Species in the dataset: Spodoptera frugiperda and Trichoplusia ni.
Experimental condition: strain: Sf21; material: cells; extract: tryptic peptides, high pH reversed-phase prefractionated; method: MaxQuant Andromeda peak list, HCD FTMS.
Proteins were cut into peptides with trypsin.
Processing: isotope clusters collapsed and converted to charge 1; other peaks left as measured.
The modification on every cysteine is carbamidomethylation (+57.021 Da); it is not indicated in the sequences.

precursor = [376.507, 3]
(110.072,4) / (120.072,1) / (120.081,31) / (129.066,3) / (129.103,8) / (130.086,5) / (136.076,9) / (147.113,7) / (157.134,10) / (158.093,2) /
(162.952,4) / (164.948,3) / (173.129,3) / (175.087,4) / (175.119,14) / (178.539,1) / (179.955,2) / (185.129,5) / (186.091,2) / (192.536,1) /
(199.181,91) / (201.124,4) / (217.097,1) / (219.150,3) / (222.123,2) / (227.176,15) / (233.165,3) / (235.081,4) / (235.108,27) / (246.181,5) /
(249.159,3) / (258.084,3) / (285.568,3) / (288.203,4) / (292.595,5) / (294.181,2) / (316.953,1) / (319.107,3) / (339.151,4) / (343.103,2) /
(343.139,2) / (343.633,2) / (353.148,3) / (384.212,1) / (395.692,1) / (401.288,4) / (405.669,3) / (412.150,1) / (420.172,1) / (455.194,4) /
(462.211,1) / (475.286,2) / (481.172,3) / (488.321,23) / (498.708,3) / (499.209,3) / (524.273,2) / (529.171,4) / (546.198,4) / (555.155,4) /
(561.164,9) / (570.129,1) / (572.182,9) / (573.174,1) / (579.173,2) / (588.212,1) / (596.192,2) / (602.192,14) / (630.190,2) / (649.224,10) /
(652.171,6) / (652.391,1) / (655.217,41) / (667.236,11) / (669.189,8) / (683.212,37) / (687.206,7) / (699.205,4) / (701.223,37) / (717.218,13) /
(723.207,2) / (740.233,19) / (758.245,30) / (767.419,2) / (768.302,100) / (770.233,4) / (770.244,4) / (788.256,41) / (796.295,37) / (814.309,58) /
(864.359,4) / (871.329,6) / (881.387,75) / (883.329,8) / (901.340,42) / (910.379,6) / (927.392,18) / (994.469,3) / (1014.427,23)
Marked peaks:
y1 175.119
y7 901.340
y8 1014.427
b2 227.176
y1-NH3 158.093
y7-H2O 883.329
y8-H2O²⁺ 498.708
y8-NH3²⁺ 499.209
a2 199.181
Ranked matches: {"LLMMMMDSR": "65%", "other": "35%"}